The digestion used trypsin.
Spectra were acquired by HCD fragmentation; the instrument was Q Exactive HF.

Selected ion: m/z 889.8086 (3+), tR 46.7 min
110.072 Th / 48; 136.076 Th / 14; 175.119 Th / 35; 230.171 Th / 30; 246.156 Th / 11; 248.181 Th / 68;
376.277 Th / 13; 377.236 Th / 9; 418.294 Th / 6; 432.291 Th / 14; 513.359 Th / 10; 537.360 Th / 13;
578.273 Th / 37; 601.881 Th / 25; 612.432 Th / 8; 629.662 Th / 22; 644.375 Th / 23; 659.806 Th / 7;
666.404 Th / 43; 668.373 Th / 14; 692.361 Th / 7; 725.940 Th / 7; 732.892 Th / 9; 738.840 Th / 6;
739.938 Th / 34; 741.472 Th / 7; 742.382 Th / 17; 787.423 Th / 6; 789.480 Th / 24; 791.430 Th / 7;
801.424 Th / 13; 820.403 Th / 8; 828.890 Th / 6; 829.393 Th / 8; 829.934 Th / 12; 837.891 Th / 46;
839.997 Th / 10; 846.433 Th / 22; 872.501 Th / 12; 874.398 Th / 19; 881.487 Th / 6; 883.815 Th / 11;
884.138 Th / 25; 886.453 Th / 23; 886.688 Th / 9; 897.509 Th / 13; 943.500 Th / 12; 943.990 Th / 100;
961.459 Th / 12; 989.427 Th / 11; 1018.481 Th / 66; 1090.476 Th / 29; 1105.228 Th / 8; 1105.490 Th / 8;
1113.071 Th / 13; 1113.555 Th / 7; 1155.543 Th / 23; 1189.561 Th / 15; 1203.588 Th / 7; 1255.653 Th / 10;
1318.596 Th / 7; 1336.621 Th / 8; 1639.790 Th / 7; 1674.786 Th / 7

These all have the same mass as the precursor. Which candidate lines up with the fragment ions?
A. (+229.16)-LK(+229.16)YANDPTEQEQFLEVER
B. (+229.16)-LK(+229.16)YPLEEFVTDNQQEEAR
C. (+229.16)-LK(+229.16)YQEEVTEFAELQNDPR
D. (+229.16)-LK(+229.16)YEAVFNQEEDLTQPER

B = (+229.16)-LK(+229.16)YPLEEFVTDNQQEEAR. b and y ions that find a matching peak: 2 for A, 13 for B, 3 for C and 2 for D.

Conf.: very strong, 99%
Peak identities:
  136.076 Y immonium
  175.119 y1
  230.171 tag ion
  246.156 y2
  432.291 b3++
  537.360 b5++
  601.881 b6++
  659.806 y11-H2O++
  666.404 b7++
  739.938 b8++
  839.997 b10++
  874.398 y7
  884.138 p-NH3+++
  897.509 b11++
  989.427 y8
  1090.476 y9
  1318.596 y11-H2O
  1336.621 y11